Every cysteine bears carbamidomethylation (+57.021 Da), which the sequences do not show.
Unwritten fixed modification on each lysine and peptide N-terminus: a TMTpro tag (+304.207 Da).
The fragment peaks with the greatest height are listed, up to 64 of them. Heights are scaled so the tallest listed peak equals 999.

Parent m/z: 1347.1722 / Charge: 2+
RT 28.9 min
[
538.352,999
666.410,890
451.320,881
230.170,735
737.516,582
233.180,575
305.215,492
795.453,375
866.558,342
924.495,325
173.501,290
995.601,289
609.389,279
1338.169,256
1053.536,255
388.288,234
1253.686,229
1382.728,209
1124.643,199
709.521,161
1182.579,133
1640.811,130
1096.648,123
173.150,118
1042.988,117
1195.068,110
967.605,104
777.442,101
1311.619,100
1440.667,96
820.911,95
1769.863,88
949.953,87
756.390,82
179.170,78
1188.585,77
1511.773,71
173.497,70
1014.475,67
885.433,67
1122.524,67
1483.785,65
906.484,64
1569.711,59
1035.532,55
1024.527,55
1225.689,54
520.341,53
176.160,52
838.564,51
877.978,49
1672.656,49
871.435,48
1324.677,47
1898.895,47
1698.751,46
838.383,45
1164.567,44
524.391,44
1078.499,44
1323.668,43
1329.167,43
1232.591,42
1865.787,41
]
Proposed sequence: KEEEEEEEEEEGASK
Confidence in the match: 0.99
Modifications: only the fixed ones; Chemical formula: C94[13C]21H184N20[15N]6O46; Calculated mass: 2692.3385 Da; Bonds covered: 14 of 14; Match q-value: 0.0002; Measured neutral mass: 2692.330 Da
Explained peaks: 538.352 [y2]; 666.410 [y4]; 451.320 [y1]; 737.516 [b1]; 305.215 [tag ion]; 795.453 [y5]; 866.558 [b2]; 924.495 [y6]; 995.601 [b3]; 609.389 [y3]; 1338.169 [prec-H2O(2+)]; 1053.536 [y7]; 1253.686 [b5]; 1382.728 [b6]; 1124.643 [b4]; 709.521 [a1]; 1182.579 [y8]; 1640.811 [b8]; 1096.648 [a4]; 1042.988 [b12(2+)]; 967.605 [a3]; 777.442 [y5-H2O]; 1311.619 [y9]; 1440.667 [y10]; 820.911 [b8(2+)]; 1769.863 [b9]; 949.953 [b10(2+)]; 756.390 [b7(2+)]; 1511.773 [b7]; 1014.475 [b11(2+)]; 885.433 [b9(2+)]; 1483.785 [a7]; 906.484 [y6-H2O]; 1569.711 [y11]; 1035.532 [y7-H2O]; 1225.689 [a5]; 520.341 [y2-H2O]; 838.564 [a2]; 1898.895 [b10]; 1698.751 [y12]; 1164.567 [y8-H2O]; 1078.499 [b13(2+)]

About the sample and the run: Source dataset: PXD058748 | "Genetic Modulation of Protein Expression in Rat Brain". Taxonomy: Rattus norvegicus. Whole brain lysed in urea, Lys-C and trypsin digestion, 11-plex or 16-plex TMT labelling, offline basic reversed-phase fractionation, acidic LC-MS/MS on Orbitrap Fusion. The peptides come from proteins digested with trypsin. For these measurements the instrument was Orbitrap Fusion and fragmentation was done by HCD.